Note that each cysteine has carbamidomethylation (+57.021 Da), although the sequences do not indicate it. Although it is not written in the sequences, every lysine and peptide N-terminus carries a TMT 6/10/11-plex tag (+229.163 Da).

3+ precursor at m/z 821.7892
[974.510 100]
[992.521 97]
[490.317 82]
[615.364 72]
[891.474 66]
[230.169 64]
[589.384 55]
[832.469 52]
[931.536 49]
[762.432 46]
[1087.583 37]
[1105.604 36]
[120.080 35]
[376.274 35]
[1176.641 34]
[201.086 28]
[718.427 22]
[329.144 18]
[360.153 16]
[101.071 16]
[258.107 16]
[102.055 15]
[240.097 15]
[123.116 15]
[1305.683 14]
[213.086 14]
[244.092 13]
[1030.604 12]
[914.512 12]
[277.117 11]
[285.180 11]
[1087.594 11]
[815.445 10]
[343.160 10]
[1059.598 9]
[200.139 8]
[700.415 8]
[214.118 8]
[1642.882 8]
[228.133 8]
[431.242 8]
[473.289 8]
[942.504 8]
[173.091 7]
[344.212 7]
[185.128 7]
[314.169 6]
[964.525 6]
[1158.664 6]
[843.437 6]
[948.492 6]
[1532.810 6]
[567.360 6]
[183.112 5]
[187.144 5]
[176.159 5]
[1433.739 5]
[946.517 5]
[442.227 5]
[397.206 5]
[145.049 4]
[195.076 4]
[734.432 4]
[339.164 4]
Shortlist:
  NSLAFETLAEQVVNEVNK [0.99]
Mods: only the fixed ones
Elemental formula: C103[13C]8H181N25[15N]2O35
Matched intensity: 87%
Cleavages seen: 16 of 17
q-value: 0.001
Species: Nematostella vectensis
Peak assignments: 974.510 = b7-H2O, 992.521 = b7, 490.317 = y2, 615.364 = b4, 891.474 = b6, 230.169 = whole tag, 589.384 = y3, 832.469 = y5, 931.536 = y6, 762.432 = b5, 1105.604 = b8, 120.080 = F immonium, 376.274 = y1, 1176.641 = b9, 201.086 = internal AE, 718.427 = y4, 329.144 = internal AEQ, 101.071 = Q immonium, 258.107 = internal EQ, 102.055 = E immonium, 240.097 = internal EQ-H2O, 1305.683 = b10, 244.092 = internal NE, 1030.604 = y7, 914.512 = y6-NH3, 277.117 = internal FE, 1087.594 = b8-H2O, 815.445 = y5-NH3, 343.160 = internal VNE, 200.139 = internal QV-CO, 700.415 = y4-H2O, 214.118 = internal VN, 228.133 = internal QV, 431.242 = b2, 473.289 = y2-NH3, 173.091 = internal AE-CO, 344.212 = b1, 185.128 = internal LA, 314.169 = internal LAE, 964.525 = a7, 1158.664 = y8, 1532.810 = b12, 1433.739 = b11, 442.227 = internal LAEQ, 734.432 = a5

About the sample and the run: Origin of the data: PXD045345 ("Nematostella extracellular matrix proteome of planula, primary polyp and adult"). Sample species: Nematostella vectensis. Experimental condition: material: decellularized mesoglea (extracellular matrix). The peptides result from digestion with trypsin. These spectra were measured on Q Exactive.